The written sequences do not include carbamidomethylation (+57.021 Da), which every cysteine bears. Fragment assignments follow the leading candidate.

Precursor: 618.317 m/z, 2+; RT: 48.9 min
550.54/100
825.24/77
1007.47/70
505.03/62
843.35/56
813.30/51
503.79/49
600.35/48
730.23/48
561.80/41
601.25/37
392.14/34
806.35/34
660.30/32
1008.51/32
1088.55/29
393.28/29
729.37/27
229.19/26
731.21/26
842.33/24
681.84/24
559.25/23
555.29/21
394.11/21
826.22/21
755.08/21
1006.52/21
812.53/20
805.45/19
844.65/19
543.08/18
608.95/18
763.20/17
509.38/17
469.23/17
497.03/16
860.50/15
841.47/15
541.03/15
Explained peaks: 559.25 is y5 | 660.30 is y6 +T | 860.50 is y8 +SL | 1007.47 is y9 +F | 229.19 is b2 +VE | 842.33 is y8-H2O | 1008.51 is y9 isotope
Peptide call: VEFSLTDYGAK[Label:13C(6)] (possible, 55%); else other (possible, 45%)

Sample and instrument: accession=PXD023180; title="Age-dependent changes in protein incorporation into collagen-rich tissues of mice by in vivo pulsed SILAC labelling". The sample originates from Mus musculus. The peptides come from proteins digested with trypsin. Peptide fragmentation: CID. Low-resolution MS/MS; allow 0.5 m/z on fragment masses.